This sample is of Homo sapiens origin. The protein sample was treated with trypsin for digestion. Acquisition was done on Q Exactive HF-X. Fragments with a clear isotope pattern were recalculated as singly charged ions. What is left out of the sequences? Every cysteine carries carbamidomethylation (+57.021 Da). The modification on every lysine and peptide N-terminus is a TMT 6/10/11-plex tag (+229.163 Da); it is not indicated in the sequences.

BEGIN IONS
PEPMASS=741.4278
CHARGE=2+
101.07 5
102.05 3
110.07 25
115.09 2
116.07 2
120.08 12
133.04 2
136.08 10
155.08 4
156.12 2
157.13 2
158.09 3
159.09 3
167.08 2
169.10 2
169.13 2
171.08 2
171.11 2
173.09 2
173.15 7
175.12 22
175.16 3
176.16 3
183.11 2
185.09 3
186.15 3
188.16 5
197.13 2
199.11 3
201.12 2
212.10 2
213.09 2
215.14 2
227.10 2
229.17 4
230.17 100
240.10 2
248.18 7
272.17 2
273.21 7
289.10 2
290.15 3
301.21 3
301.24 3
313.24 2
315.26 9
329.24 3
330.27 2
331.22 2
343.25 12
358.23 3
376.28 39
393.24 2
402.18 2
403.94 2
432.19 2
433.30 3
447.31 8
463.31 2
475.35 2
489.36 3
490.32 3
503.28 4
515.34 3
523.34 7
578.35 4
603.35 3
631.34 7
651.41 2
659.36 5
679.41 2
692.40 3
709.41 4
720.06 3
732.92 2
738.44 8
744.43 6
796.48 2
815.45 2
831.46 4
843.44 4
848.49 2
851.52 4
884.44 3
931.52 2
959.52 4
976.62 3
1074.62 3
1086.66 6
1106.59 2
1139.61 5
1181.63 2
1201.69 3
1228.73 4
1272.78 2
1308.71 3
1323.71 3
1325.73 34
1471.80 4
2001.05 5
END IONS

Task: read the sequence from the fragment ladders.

The precursor is at m/z 741.4278, its charge is 2+, and its neutral mass is 1480.841 Da.

With water plus a proton (19.018) as the starting point, the y ladder from the C-terminus reads:
y1 376.28: +357.26 = K(+229.16)
y2 523.34: +147.06 = F
y3 651.41: +128.07 = Q
y4 738.44: +87.03 = S
y5 851.52: +113.08 = L/I
y7 1139.61: +288.09 = possibly C(+57.02) + Q
Difference between MH+ and the last y ion: 342.24 = L/I with the terminal +229.16

Beginning at a proton (1.007), read the b ions from the N-terminus:
b1 343.25: +342.24 = L/I with the terminal +229.16
b2 503.28: +160.03 = C(+57.02)
b3 631.34: +128.06 = Q
b4 744.43: +113.09 = L/I
b5 831.46: +87.03 = S
b6 959.52: +128.06 = Q
b7 1106.59: +147.07 = F
From the final b ion to the full peptide (MH+, water subtracted): 357.25 = K(+229.16)

The matching sequence is LCQLSQFK, which has a calculated mass of 1480.848 Da. These steps cannot tell L from I.

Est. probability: 99%
Explained peaks:
tag ion 230.17
y1 376.28
Imm-F 120.08
b1 343.25
a1 315.26
y4 738.44
y2 523.34
b3 631.34
b4 744.43
Imm-Q 101.07
y7 1139.61
b2 503.28
b5 831.46
y5 851.52
b6 959.52
a3 603.35
p-NH3++ 732.92
y3 651.41
a6 931.52
internal-CQL 402.18
b7 1106.59
Imm-C(cam) 133.04